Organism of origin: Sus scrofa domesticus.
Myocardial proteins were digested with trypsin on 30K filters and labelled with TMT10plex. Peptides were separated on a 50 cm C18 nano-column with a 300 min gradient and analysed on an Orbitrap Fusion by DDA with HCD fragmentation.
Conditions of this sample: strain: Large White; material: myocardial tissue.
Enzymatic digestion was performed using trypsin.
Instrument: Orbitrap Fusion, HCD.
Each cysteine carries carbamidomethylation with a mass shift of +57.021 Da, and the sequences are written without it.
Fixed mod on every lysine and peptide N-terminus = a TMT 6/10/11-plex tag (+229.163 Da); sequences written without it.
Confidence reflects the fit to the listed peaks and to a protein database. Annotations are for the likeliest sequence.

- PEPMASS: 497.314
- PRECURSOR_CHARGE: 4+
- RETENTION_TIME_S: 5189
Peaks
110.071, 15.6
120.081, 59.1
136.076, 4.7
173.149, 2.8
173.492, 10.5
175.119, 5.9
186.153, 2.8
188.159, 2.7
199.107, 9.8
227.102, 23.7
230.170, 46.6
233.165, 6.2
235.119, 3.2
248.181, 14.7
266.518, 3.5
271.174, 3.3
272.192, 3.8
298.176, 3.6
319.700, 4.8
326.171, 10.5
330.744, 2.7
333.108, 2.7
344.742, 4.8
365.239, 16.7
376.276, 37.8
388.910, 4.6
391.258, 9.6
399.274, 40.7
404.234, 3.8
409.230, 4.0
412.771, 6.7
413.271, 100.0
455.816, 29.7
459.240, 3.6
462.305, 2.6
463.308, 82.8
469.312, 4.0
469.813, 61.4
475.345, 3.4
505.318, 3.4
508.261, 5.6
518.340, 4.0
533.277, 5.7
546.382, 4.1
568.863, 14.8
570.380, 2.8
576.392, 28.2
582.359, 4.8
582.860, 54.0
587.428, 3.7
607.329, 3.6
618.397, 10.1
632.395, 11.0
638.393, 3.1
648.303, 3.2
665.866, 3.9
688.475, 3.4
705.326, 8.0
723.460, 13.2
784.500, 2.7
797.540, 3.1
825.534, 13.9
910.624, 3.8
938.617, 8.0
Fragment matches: y1 at 376.276 | y2 at 463.308 | y3 at 576.392 | y4 at 723.460 | b1 at 587.428 | b2 at 688.475 | b2^2 at 344.742 | b3 at 825.534 | b3^2 at 413.271 | b4 at 938.617 | b4^2 at 469.813 | b5^2 at 518.340 | b6^2 at 582.860 | b6^3 at 388.910 | b7^2 at 632.395 | a3 at 797.540 | a4 at 910.624 | PE-CO internal at 199.107 | PE internal at 227.102 | PEV internal at 326.171 | immonium H at 110.071 | immonium F at 120.081 | whole tag at 230.170
Rank 1: KTHIPEVFLSK, 99%
Calculated mass: 1985.2282 Da | Intensity explained: 68% | Backbone bonds with an ion: 10 of 10 | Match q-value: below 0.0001 | Observed mass: 1985.227 Da | Order not fixed by the main ion series: none